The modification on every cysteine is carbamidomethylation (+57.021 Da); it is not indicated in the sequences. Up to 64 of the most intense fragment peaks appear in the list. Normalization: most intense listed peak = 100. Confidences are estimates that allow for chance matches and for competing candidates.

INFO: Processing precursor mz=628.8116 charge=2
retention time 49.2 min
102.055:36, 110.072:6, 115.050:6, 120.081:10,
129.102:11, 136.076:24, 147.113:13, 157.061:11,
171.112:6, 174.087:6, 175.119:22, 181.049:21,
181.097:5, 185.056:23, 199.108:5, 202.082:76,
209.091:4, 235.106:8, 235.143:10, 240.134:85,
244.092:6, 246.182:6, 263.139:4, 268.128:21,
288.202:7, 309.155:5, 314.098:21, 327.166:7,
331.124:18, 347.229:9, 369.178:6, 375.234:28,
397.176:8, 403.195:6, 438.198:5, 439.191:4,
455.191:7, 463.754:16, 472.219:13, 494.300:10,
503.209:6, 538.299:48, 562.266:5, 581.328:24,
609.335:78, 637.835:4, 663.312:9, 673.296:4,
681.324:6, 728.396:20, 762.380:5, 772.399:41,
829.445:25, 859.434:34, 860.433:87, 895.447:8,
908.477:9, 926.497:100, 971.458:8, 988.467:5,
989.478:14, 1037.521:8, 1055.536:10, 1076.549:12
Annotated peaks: {"926.497": "y8", "202.082": "b2", "102.055": "Imm-E", "829.445": "y7", "581.328": "y5", "185.056": "b2-17", "314.098": "b3-17", "728.396": "y6", "331.124": "b3", "463.754": "y8^2", "147.113": "y1", "129.102": "y1-18", "1055.536": "y9", "120.081": "Imm-F", "494.300": "y4", "347.229": "y3", "1037.521": "y9-18", "174.087": "a2", "246.182": "y2", "681.324": "int PTFSFT"}
Top hit: SNEPTFSFTVK (confidence 99%)
Mods: none | Theoretical neutral mass: 1255.6085 Da | Bonds covered: 9 of 10 | Source protein: alpha-glucosidase (SMACR_05780, A0A8S8ZEP9) | Measured neutral mass: 1255.609 Da | Termini: one end was not made by the enzyme | Order taken from the database: S1-N2

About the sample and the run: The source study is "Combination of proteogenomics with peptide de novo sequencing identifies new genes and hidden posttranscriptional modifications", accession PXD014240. Sample species: Sordaria macrospora. Conditions of this sample: strain: R19027 (wild type); genotype: wild type; genome: PRJNA391581; material: mycelium; time: 7 days; medium: BMM liquid medium; method: trypsin digestion, pH 8. The digestion used trypsin.